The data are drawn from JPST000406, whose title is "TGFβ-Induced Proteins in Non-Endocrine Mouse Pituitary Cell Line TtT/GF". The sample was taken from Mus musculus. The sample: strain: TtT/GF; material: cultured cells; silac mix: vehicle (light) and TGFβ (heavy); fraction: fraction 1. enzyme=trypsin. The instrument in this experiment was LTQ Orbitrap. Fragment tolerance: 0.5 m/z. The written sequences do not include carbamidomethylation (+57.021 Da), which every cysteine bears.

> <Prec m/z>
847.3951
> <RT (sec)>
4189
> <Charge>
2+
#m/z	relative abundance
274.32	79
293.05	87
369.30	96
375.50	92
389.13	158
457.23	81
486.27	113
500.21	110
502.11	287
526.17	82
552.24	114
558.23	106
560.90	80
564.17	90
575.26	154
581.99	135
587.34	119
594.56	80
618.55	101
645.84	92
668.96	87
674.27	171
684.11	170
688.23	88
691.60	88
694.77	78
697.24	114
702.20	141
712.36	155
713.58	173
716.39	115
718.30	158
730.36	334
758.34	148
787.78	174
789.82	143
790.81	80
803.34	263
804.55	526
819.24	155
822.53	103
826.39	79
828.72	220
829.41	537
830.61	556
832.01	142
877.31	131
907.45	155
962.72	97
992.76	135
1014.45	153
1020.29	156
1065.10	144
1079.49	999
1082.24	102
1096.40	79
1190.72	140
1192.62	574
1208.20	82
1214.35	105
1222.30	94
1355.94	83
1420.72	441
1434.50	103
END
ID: ICDLLSDFDEFSAR[Label:13C(6)] - confident
Modified residues: a heavy SILAC label on R14 | Chemical formula: C67[13C]6H110N18O26S | Calculated monoisotopic mass: 1692.7761 Da | Precursor mass error: -0.2 ppm | Cleavages seen: 7 of 13 | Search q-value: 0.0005 | Protein: Adenylosuccinate synthetase isozyme 1 (Adss1, P28650) | Residues: 182-195 | Observed mass: 1692.776 Da
Marked peaks: b2 274.32, b3 389.13, y4 486.27, b4 502.11, a5 587.34, a6 674.27, y6-H2O 712.36, y6 730.36, y7 877.31, y9 1079.49, y10 1192.62, y12 1420.72